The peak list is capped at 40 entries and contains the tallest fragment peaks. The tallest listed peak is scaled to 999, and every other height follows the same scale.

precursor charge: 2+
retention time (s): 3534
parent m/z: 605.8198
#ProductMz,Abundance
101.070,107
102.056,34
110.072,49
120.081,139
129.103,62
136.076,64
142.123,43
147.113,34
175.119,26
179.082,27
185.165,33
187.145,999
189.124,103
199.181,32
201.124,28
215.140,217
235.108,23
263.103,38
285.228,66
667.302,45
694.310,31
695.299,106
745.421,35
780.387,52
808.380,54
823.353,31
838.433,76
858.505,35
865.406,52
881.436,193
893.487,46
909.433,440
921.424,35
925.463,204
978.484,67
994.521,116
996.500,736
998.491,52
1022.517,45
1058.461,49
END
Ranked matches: {"TIASGQVTEILG plus a sodium ion in place of a proton (+21.982 Da), site not determined": "low"}
Observed mass: 1209.625 Da
Matched peaks:
- 187.145: a2
- 996.500: y10
- 909.433: b9
- 215.140: b2
- 925.463: y9
- 881.436: a9
- 994.521: a10
- 101.070: Imm-Q
- 189.124: y2
- 838.433: y8
- 978.484: y10-18
- 1022.517: b10
- 201.124: internal VT

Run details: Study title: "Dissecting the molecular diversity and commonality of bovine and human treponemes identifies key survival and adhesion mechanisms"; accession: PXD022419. Conditions of this sample: material: cell pellet. Proteolysis was carried out with trypsin. Acquired on Q Exactive.